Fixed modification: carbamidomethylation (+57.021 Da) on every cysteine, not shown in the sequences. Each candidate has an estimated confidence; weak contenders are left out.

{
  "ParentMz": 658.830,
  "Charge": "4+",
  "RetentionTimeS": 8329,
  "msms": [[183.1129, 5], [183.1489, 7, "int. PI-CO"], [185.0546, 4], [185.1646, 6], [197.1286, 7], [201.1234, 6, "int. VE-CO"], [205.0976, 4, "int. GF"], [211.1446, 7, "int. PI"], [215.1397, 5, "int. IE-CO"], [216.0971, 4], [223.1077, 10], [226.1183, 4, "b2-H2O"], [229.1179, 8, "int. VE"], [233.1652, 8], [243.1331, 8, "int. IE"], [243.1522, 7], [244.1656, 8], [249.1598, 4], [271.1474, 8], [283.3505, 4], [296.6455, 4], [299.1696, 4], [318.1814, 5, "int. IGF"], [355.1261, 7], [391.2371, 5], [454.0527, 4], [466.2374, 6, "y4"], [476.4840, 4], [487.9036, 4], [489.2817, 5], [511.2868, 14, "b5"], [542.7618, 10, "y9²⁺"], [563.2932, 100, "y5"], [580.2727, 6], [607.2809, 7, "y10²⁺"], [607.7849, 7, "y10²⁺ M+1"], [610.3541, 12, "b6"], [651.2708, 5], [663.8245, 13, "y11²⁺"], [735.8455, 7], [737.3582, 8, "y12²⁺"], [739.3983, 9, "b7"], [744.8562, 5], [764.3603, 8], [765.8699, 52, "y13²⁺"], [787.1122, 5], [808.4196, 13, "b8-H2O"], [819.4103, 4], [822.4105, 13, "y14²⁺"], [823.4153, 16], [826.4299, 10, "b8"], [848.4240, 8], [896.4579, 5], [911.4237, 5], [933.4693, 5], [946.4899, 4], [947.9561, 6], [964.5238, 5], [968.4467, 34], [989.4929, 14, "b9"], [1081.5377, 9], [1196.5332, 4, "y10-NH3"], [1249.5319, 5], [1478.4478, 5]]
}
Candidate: DKGPIVESYIGFIESYRDPFGSR [0.99]
Formula: C120H178N30O37
Calculated mass: 2631.2969 Da
Share of listed intensity explained: 57%
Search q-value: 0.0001
Protein: Dipeptidyl peptidase 3 (dpp3, A0A8C4DG59)
Organism: Dicentrarchus labrax
Precursor neutral mass: 2631.291 Da

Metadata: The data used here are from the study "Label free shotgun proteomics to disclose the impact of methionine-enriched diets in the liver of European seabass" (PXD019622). Taxonomy: Dicentrarchus labrax. Protein cleavage by trypsin. For these measurements the instrument was Q Exactive.